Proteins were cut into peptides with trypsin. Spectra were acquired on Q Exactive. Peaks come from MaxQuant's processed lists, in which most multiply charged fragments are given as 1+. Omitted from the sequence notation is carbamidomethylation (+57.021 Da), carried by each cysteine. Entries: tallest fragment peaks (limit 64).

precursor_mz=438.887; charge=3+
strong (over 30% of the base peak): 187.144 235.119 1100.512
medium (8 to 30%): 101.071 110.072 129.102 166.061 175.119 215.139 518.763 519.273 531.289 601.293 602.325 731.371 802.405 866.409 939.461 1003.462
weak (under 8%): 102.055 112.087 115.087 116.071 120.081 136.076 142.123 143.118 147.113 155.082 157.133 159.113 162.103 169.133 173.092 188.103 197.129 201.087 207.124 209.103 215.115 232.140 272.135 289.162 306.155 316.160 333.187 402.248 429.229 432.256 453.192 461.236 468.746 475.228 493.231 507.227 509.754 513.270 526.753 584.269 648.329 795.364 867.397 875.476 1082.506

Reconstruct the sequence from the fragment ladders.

The 3+ precursor ion, m/z 438.887, has neutral mass 1313.639 Da.

We read the y series from the C-terminus, starting from water plus a proton (19.018):
y1 175.119: +156.101 = R
y2 232.140: +57.021 = G
y3 333.187: +101.047 = T
y4 432.256: +99.069 = V
y6 648.329: +216.073 = a gap that may be D + T, or E + S (this step gives no order)
y7 795.364: +147.035 = M(+15.99)
y8 866.409: +71.045 = A
y9 1003.462: +137.053 = H
y10 1100.512: +97.050 = P
MH+ minus the last y ion: 214.13 = a gap that may be L/I + T (this step gives no order)

So far the sequence reads [214.13 Da]PHAM[+15.9949][216.073 Da]VTGR, with masses in place of the unread parts.

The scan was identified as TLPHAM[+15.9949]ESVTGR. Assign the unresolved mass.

TL accounts for the 214.13 gap (calc. 214.132).
ES accounts for the 216.073 gap (calc. 216.075).
Peptide mass: 1313.640 Da (calculated).

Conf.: firm, 99%
Annotation: {"y1": 175.12, "y2": 232.14, "y3": 333.19, "y4": 432.26, "y6": 648.33, "y7": 795.36, "y8": 866.41, "y9": 1003.46, "y10": 1100.51, "b2": 215.14, "y2-NH3": 215.12, "y3-NH3": 316.16, "y7-CH4SO": 731.37, "y8-CH4SO": 802.41, "y9-CH4SO": 939.46, "y9-H2O²⁺": 493.23, "y10-H2O": 1082.51, "b2-H2O": 197.13, "a2": 187.14, "int. PH-CO": 207.12, "int. HA": 209.10, "int. PH": 235.12, "int. PHA": 306.16, "int. PHAM[+15.9949]": 453.19, "E immonium": 102.06, "H immonium": 110.07, "R-NH3 immonium": 112.09}